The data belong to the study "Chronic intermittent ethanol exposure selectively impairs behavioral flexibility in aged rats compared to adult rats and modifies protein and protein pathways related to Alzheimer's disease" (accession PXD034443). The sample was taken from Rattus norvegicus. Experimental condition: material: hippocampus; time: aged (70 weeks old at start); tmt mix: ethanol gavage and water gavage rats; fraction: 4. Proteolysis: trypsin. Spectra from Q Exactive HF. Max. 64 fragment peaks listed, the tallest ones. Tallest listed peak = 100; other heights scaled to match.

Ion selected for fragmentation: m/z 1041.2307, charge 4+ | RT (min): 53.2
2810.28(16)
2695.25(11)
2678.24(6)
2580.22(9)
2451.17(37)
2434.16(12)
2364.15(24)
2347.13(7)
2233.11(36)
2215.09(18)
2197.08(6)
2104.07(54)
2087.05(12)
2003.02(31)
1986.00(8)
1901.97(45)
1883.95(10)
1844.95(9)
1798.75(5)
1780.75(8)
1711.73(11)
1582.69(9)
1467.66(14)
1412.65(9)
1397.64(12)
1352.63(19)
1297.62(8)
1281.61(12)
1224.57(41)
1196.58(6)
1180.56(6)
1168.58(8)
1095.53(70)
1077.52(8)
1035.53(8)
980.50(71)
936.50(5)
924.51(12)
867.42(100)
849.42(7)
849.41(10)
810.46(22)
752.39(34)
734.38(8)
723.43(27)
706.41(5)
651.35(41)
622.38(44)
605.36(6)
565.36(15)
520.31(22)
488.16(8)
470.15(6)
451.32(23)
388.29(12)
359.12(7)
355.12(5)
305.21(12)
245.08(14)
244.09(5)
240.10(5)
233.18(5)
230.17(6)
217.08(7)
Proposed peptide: [TMTpro]-GGTMTDLDEQDDESMETTGK[TMTpro]DEDENSTGNK[TMTpro] (confidence 99%)
Modifications: a TMTpro tag on the N-terminus, a TMTpro tag on K20 and a TMTpro tag on K30; Cleavages seen: 26 of 29; Observed mass: 4160.894 Da
Assigned peaks:
| m/z | ion |
|---|---|
| 217.08 | internal TD |
| 244.09 | internal QD |
| 245.08 | internal DE |
| 305.21 | cleaved tag |
| 359.12 | internal QDD |
| 451.32 | y1 |
| 488.16 | internal DEQD |
| 520.31 | b3 |
| 565.36 | y2 |
| 605.36 | y3-NH3 |
| 622.38 | y3 |
| 651.35 | b4 |
| 706.41 | y4-NH3 |
| 723.43 | y4 |
| 734.38 | b5-H2O |
| 752.39 | b5 |
| 810.46 | y5 |
| 849.41 | b6-H2O |
| 867.42 | b6 |
| 924.51 | y6 |
| 980.50 | b7 |
| 1035.53 | y7-H2O |
| 1077.52 | b8-H2O |
| 1095.53 | b8 |
| 1168.58 | y8 |
| 1196.58 | a9 |
| 1224.57 | b9 |
| 1281.61 | y18-H2O²⁺ |
| 1297.62 | y9 |
| 1352.63 | b10 |
| 1412.65 | y10 |
| 1467.66 | b11 |
| 1582.69 | b12 |
| 1711.73 | b13 |
| 1780.75 | b14-H2O |
| 1798.75 | b14 |
| 1844.95 | y11 |
| 1883.95 | y12-H2O |
| 1901.97 | y12 |
| 1986.00 | y13-NH3 |
| 2003.02 | y13 |
| 2087.05 | y14-NH3 |
| 2104.07 | y14 |
| 2215.09 | y15-H2O |
| 2233.11 | y15 |
| 2347.13 | y16-NH3 |
| 2364.15 | y16 |
| 2434.16 | y17-NH3 |
| 2451.17 | y17 |
| 2580.22 | y18 |
| 2678.24 | y19-NH3 |
| 2695.25 | y19 |
| 2810.28 | y20 |